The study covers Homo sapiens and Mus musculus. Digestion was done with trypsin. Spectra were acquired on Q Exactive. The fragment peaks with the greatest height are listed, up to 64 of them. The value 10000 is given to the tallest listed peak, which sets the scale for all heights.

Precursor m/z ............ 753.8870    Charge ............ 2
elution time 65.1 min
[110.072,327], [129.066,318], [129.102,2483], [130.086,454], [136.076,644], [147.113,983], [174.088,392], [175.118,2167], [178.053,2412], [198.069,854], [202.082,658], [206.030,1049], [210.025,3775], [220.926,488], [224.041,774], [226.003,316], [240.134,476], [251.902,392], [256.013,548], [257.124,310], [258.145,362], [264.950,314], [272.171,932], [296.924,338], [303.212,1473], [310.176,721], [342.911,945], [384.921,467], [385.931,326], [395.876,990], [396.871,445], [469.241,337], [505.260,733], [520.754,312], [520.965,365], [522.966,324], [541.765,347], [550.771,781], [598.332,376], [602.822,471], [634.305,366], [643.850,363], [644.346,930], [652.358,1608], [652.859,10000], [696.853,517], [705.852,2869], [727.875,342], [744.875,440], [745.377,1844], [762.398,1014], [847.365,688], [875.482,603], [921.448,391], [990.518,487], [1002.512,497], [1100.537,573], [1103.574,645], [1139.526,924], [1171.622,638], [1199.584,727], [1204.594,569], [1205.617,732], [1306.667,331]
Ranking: {"NSTTDILKETQEK": "99%"}
PTMs: none; Monoisotopic mass: 1505.7573 Da; Precursor mass error: +1.4 ppm; Matched intensity: 22%; Bonds covered: 8 of 12; Protein's organism: Homo sapiens; Residues the ladder does not order: T4-I6, T10-E12
Annotated peaks:
129.10 → y1-H2O
130.09 → y1-NH3
147.11 → y1
174.09 → a2
202.08 → b2
258.15 → y2-H2O
505.26 → y4
602.82 → y10++
634.31 → y5
644.35 → y11-H2O++
696.85 → y12++
744.88 → precursor-H2O++
745.38 → b7
762.40 → y6
875.48 → y7
1002.51 → b9